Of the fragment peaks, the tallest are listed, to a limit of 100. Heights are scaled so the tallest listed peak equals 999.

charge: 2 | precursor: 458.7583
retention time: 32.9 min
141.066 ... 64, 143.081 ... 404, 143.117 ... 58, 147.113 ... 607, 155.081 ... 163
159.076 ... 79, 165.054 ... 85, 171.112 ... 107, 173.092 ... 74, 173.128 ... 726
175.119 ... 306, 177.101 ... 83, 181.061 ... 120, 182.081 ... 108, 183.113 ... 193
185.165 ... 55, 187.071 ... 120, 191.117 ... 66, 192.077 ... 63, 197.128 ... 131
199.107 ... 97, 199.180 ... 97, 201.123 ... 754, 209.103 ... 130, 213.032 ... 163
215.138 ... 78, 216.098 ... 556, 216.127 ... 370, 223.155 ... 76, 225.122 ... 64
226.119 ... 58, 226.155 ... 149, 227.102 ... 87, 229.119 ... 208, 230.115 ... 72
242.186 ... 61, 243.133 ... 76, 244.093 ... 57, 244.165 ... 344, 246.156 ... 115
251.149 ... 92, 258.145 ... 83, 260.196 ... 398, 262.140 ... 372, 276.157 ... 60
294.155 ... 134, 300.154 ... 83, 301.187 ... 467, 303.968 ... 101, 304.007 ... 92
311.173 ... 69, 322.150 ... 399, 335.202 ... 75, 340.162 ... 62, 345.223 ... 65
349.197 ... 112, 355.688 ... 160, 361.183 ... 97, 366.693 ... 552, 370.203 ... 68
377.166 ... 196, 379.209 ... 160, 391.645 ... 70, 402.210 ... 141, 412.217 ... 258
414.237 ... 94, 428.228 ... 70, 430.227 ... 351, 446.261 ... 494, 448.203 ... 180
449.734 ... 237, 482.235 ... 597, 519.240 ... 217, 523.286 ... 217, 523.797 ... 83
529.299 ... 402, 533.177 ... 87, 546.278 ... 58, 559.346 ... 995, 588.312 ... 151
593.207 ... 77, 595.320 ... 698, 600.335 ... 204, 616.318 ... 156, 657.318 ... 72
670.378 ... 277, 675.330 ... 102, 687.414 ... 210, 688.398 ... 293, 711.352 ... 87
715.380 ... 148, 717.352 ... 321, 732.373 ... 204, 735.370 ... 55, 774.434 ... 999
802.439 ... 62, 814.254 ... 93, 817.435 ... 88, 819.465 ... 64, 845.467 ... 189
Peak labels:
* 147.113 = y1 +K
* 260.196 = y2 +L
* 446.261 = y4 +GE
* 559.346 = y5 +L
* 774.434 = y7 +SQ
* 845.467 = y8 +A
* 143.081 = b2 +AA
* 230.115 = b3 +S
* 657.318 = b7
* 242.186 = y2-H2O
* 670.378 = y6-NH3
* 335.202 = y6-H2O++
* 379.209 = y7-NH3++
* 414.237 = y8-H2O++
* 340.162 = b4-H2O
* 300.154 = LGE internal
Leading candidate: AASQLGELK - very high
Modified residues: none | Calculated monoisotopic mass: 915.5025 Da | Precursor error: -0.5 ppm | Matched intensity: 25% | Bonds covered: 7 of 8 | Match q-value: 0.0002 | Source protein: Carboxypeptidase E (CPE, P04836) | Protein's organism: Bos taurus | Measured neutral mass: 915.502 Da | Residues whose order the peaks leave open: G6-E7

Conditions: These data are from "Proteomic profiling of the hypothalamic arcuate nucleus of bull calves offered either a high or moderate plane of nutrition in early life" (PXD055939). Source organism: Bos taurus. Recorded for this sample: material: hypothalamic arcuate nucleus. The proteins underwent trypsin digestion. How were the spectra acquired? On Q Exactive HF, using HCD.